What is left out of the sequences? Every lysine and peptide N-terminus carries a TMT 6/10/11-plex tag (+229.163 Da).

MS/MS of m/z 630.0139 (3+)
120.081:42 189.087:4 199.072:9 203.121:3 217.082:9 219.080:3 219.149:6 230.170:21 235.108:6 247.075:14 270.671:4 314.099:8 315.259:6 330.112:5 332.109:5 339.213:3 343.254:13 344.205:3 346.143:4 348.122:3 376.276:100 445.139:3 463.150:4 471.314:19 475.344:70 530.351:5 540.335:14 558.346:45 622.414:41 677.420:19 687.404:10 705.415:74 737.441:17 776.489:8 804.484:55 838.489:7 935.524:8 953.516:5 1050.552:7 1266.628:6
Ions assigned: Imm-F (120.081), internal DT-CO (189.087), internal DT-H2O (199.072), internal DT (217.082), internal MD-CO (219.080), intact tag (230.170), internal SF (235.108), internal MD (247.075), internal DTD-H2O (314.099), a1 (315.259), internal MDT-H2O (330.112), internal DTD (332.109), b1 (343.254), internal VMD (346.143), internal MDT (348.122), y1 (376.276), internal MDTD (463.150), b2 (471.314), y2 (475.344), a3 (530.351), b3-H2O (540.335), b3 (558.346), y3 (622.414), a4 (677.420), b4-H2O (687.404), b4 (705.415), y4 (737.441), a5 (776.489), b5 (804.484), y5 (838.489), b6 (935.524), y6 (953.516), b7 (1050.552), b9 (1266.628)
Candidates, best first: {"IQSFVMDTDFVK": 0.99}
Modified residues: only the fixed ones | Elemental formula: C81[13C]8H140N16[15N]2O24S | Error: -1.0 ppm | Matched intensity: 97% | Bonds covered: 11 of 11 | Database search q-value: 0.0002 | From protein: Trifunctional enzyme subunit alpha, mitochondrial (Mtpalpha, Q9V397) | Position in protein: 280-291 | Observed mass: 1887.020 Da

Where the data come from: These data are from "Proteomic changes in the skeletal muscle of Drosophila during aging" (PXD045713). The sample was sourced from Drosophila melanogaster. The study asks how the skeletal muscle proteome of Drosophila changes with age, as part of work on the ubiquitin-conjugating enzyme UBE2D/eff in proteostasis. Thoraces from young (1-week) and old (8-week) male w1118 flies (5 biological replicates each) were TMT-labelled, pooled and fractionated, so every run holds all samples. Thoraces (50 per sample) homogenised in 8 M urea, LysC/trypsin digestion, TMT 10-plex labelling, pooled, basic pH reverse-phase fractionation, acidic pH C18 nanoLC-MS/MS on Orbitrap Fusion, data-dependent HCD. Conditions of this sample: run type: fraction series; strain: w1118; material: thorax (skeletal muscle), male; mixed conditions: age 1 week and 8 weeks; fraction: 2. The peptides result from digestion with trypsin. The instrument was Orbitrap Fusion, and the fragmentation method was HCD.